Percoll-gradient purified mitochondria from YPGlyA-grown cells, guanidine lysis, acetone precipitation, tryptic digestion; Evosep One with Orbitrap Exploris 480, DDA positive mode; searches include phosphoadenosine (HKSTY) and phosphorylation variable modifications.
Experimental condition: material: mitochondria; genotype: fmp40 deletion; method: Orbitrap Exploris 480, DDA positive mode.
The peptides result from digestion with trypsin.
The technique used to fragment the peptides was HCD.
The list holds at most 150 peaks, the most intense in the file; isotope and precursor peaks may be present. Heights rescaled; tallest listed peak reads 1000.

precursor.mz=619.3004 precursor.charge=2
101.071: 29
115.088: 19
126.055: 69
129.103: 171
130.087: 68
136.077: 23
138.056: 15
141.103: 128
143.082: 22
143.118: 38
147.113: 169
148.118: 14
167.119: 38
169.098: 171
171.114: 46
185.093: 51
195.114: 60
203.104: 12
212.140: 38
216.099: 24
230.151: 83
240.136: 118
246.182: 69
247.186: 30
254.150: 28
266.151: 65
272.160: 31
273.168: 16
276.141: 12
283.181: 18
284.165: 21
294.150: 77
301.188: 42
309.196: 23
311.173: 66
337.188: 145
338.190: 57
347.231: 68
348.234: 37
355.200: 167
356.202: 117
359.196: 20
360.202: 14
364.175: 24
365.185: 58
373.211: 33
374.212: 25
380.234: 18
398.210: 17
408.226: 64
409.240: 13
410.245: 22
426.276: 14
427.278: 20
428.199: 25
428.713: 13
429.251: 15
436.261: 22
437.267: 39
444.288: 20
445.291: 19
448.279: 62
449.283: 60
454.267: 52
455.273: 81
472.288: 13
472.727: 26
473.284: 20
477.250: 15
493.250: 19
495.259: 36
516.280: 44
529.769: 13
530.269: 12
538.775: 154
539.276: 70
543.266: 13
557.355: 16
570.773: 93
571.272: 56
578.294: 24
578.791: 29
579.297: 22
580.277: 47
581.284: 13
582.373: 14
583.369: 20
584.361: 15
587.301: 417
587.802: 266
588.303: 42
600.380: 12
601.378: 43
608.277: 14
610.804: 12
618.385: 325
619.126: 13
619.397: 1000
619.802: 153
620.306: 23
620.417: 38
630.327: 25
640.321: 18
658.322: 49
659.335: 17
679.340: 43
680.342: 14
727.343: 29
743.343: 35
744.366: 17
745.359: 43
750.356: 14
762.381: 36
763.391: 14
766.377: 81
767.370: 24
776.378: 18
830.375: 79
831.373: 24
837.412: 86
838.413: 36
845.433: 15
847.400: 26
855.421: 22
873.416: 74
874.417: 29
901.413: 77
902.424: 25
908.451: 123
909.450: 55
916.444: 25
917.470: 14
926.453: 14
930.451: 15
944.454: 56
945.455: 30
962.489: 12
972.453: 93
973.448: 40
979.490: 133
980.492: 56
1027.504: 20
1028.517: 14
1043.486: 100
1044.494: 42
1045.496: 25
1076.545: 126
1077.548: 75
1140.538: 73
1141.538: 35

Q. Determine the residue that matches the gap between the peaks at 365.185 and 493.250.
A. The match is glutamine (Q): gap 128.065, residue mass 128.059.

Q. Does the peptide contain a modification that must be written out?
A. Yes - oxidation on M11.

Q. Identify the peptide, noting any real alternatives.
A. PPAAASYSQAM[Oxidation]K, high

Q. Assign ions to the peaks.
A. imm. Q = 101.07 | y1-H2O = 129.10 | y1-NH3 = 130.09 | imm. Y = 136.08 | y1 = 147.11 | y1 13C = 148.12 | a2 = 167.12 | b2 = 195.11 | y2-CH4SO = 230.15 | int(PAA) = 240.14 | b3 = 266.15 | y2-H2O = 276.14 | y2 = 294.15 | y3-CH4SO = 301.19 | a4 = 309.20 | int(PAAA) = 311.17 | b4 = 337.19 | b4 13C = 338.19 | y3 = 365.19 | a5 = 380.23 | b5 = 408.23 | b6-H2O = 477.25 | y4 = 493.25 | b6 = 495.26 | y5-CH4SO = 516.28 | y11-CH4SO^2 = 538.78 | y11-CH4SO^2 13C = 539.28 | y11^2 = 570.77 | y11^2 13C = 571.27 | y5 = 580.28 | y5 13C = 581.28 | p-CH4SO^2 = 587.30 | p-CH4SO^2 13C = 587.80 | p-CH4SO^2 13C2 = 588.30 | a7 = 630.33 | b7 = 658.32 | y6-CH4SO = 679.34 | y6-CH4SO 13C = 680.34 | b8-H2O = 727.34 | y6 = 743.34 | b8 = 745.36 | y7-CH4SO = 766.38 | y7 = 830.38 | y7 13C = 831.37 | y8-CH4SO = 837.41 | y8-CH4SO 13C = 838.41 | b9 = 873.42 | b9 13C = 874.42 | y8 = 901.41 | y8 13C = 902.42 | y9-CH4SO = 908.45 | y9-CH4SO 13C = 909.45 | b10 = 944.45 | b10 13C = 945.46 | y9 = 972.45 | y9 13C = 973.45 | y10-CH4SO = 979.49 | y10-CH4SO 13C = 980.49 | y10 = 1043.49 | y10 13C = 1044.49 | y10 13C2 = 1045.50 | y11-CH4SO = 1076.55 | y11-CH4SO 13C = 1077.55 | y11 = 1140.54 | y11 13C = 1141.54

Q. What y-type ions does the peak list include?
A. y1, y2, y3, y4, y5, y6, y7, y8, y9, y10 and y11.

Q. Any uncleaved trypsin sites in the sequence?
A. No missed cleavages.

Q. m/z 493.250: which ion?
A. The annotation at m/z 493.250 is y4, which stands for the last 4 residues (QAMK), charge 1+.

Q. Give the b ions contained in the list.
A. b2, b3, b4, b5, b6, b7, b8, b9 and b10.